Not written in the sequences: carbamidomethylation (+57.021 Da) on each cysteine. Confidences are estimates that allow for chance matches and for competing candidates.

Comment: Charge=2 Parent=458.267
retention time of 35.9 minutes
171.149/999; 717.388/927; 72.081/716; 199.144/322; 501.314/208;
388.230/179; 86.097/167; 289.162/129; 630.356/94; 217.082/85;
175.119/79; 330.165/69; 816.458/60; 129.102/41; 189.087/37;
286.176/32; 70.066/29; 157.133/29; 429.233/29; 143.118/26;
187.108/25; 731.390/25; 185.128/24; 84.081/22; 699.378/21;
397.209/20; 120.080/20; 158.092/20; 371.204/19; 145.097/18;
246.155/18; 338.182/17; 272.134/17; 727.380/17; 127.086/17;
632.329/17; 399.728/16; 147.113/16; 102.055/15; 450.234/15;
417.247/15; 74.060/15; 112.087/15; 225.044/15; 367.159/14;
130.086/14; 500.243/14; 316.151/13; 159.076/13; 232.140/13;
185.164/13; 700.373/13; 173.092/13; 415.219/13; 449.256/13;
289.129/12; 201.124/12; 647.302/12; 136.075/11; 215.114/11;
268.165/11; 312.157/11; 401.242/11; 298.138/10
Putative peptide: VVSELVGGR
Certainty: 0.99
Modified residues: none
Formula: C39H70N12O13
Calculated mass: 914.5185 Da
Bonds covered: 8 of 8
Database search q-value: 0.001
From protein: ABC transporter domain-containing protein (CAUS1442_LOCUS6979, A0A7R9ZNJ1)
Position in protein: 250-258
Species: Craspedostauros australis
Ion assignments:
171.149/999 <a2>; 717.388/927 <y7>; 72.081/716 <immonium V>; 199.144/322 <b2>; 501.314/208 <y5>;
388.230/179 <y4>; 86.097/167 <immonium L/I>; 289.162/129 <y3>; 630.356/94 <y6>; 217.082/85 <int SE>;
175.119/79 <y1>; 330.165/69 <int SEL>; 816.458/60 <y8>; 129.102/41 <?>; 189.087/37 <int SE-CO>;
286.176/32 <b3>; 70.066/29 <?>; 157.133/29 <?>; 429.233/29 <int VSEL>; 143.118/26 <?>;
187.108/25 <int VS>; 731.390/25 <?>; 185.128/24 <?>; 84.081/22 <?>; 699.378/21 <y7-H2O>;
397.209/20 <b4-H2O>; 120.080/20 <?>; 158.092/20 <y1-NH3>; 371.204/19 <y4-NH3>; 145.097/18 <?>;
246.155/18 <?>; 338.182/17 <?>; 272.134/17 <y3-NH3>; 727.380/17 <?>; 127.086/17 <?>;
632.329/17 <?>; 399.728/16 <y8-H2O^2+>; 147.113/16 <?>; 102.055/15 <immonium E>; 450.234/15 <?>;
417.247/15 <?>; 74.060/15 <?>; 112.087/15 <immonium R-NH3>; 225.044/15 <?>; 367.159/14 <?>;
130.086/14 <?>; 500.243/14 <?>; 316.151/13 <int VSE>; 159.076/13 <?>; 232.140/13 <y2>;
185.164/13 <?>; 700.373/13 <?>; 173.092/13 <?>; 415.219/13 <b4>; 449.256/13 <precursor-H2O^2+>;
289.129/12 <?>; 201.124/12 <?>; 647.302/12 <?>; 136.075/11 <?>; 215.114/11 <y2-NH3>;
268.165/11 <b3-H2O>; 312.157/11 <int SEL-H2O>; 401.242/11 <?>; 298.138/10 <int VSE-H2O>

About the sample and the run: Source organism: Craspedostauros australis. Proteomic characterization of frustule associated components (FACs) from the fouling diatom Craspedostauros australis, to identify the polypeptide (caFAP1) that forms the cell wall coating. Anion-exchange purified FACs were analysed as gel bands, and the whole urea/DTT cell wall extract was analysed in gel pieces. Sample details: material: frustule (cell wall) extract. The peptides come from proteins digested with trypsin. Data were collected on Q Exactive HF.